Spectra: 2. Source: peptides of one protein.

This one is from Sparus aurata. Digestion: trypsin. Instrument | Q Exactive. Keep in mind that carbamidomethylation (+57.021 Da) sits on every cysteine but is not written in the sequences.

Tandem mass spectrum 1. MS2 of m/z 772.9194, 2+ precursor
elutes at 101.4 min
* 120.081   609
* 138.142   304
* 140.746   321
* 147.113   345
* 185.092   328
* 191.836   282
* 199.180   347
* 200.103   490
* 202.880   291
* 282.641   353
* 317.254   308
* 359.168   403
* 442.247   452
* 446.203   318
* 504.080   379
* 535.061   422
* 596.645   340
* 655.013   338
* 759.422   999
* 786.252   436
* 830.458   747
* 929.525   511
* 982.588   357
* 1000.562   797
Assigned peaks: Imm-F at 120.081, y1 at 147.113, b2 at 185.092, int(PFN) at 359.168, b4 at 446.203, y7 at 759.422, y8 at 830.458, y9 at 929.525, y10 at 1000.562
Matches:
1) SPFNVAVAPTVDLSK	99%

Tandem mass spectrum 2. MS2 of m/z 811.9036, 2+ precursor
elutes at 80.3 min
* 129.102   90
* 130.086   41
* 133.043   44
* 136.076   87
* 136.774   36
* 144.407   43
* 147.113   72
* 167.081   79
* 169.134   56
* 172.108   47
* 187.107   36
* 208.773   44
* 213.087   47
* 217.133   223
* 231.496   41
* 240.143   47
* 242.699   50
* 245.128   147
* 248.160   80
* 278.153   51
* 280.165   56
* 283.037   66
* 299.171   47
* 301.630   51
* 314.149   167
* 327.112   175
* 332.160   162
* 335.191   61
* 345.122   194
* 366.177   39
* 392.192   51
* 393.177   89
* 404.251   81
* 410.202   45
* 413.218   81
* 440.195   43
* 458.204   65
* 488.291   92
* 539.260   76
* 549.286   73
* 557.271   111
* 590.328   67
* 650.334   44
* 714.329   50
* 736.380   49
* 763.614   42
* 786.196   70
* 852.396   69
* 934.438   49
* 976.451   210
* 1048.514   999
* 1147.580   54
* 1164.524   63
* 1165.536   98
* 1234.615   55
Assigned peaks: y1-H2O at 129.102, y1-NH3 at 130.086, y1 at 147.113, y2 at 248.160, int(SPF-H2O) at 314.149, int(SPF) at 332.160, y3 at 335.191, b5-H2O at 458.204, y5 at 549.286, b6-H2O at 557.271, y6 at 650.334, y8 at 852.396, y9-NH3 at 934.438, y10 at 1048.514, y11 at 1147.580, y12 at 1234.615
Matches:
1) GSPFSVPVSDTVDSTK	90%
Further peaks fit a co-eluting peptide: CPSLSTPECWGVTK [z=2] - b3 at 345.122, y4 at 404.251, y5 at 590.328, y8 at 976.451

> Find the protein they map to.
Filamin A (flna, A0A671TIY6).